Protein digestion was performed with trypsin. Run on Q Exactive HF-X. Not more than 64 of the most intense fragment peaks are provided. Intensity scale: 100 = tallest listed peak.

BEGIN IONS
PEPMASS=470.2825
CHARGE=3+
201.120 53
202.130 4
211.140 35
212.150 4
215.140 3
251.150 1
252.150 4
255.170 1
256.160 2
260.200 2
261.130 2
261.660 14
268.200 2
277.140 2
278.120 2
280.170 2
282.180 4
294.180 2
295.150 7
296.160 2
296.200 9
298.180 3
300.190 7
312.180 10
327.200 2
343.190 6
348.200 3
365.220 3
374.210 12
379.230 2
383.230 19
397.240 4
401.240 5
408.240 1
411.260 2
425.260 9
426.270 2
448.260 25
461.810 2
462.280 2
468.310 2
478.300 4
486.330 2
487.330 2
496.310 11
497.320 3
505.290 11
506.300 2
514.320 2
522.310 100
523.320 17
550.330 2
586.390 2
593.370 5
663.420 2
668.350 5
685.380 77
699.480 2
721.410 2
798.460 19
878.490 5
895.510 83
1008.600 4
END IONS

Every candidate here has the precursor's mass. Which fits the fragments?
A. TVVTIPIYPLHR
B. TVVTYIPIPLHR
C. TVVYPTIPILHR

Answer: A (TVVTIPIYPLHR).

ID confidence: 99%
Ions assigned:
mz,ion
312.180,y_2
425.260,y_3
522.310,y_4
261.660,y_4^2
685.380,y_5
343.190,y_5^2
798.460,y_6
895.510,y_7
448.260,y_7^2
1008.600,y_8
201.120,b_2
300.190,b_3
401.240,b_4
514.320,b_5
295.150,y_2-NH3
408.240,y_3-NH3
505.290,y_4-NH3
668.350,y_5-NH3
878.490,y_7-NH3
282.180,b_3-H2O
383.230,b_4-H2O
496.310,b_5-H2O
593.370,b_6-H2O
486.330,a_5
215.140,int(TI)
251.150,int(LH)
348.200,int(PLH)
411.260,int(VTIP)